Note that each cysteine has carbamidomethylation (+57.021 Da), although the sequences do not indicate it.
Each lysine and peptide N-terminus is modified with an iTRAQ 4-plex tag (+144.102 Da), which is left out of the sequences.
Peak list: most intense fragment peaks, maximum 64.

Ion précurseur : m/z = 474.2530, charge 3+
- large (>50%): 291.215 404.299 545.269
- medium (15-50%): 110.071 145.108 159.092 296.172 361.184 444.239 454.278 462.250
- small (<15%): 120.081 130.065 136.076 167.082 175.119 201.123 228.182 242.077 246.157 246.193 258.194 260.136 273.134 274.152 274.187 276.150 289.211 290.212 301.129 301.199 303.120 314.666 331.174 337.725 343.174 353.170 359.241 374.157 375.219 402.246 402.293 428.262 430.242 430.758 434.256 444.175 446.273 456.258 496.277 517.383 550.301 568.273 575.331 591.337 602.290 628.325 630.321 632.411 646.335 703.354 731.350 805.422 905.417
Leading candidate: DAVDWVHYK (confidence 0.99)
Mass error: -1.3 ppm; Protein: Cytosolic purine 5'-nucleotidase (Nt5c2, Q3V1L4); Residues: 203-211; Neutral mass: 1419.737 Da
Ion assignments:
m/z 291.215: y1
m/z 545.269: b4
m/z 454.278: y2
m/z 110.071: immonium H
m/z 159.092: immonium W
m/z 296.172: y3 2+
m/z 145.108: tag ion
m/z 591.337: y3
m/z 430.242: b3
m/z 703.354: a5
m/z 402.246: a3
m/z 331.174: b2
m/z 731.350: b5
m/z 260.136: b1
m/z 136.076: immonium Y
m/z 274.187: y1-NH3
m/z 301.129: HY internal
m/z 273.134: HY-CO internal

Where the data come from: Sample species: Mus musculus. Digestion of the proteins employed trypsin. Tandem mass spectra were obtained on Q Exactive.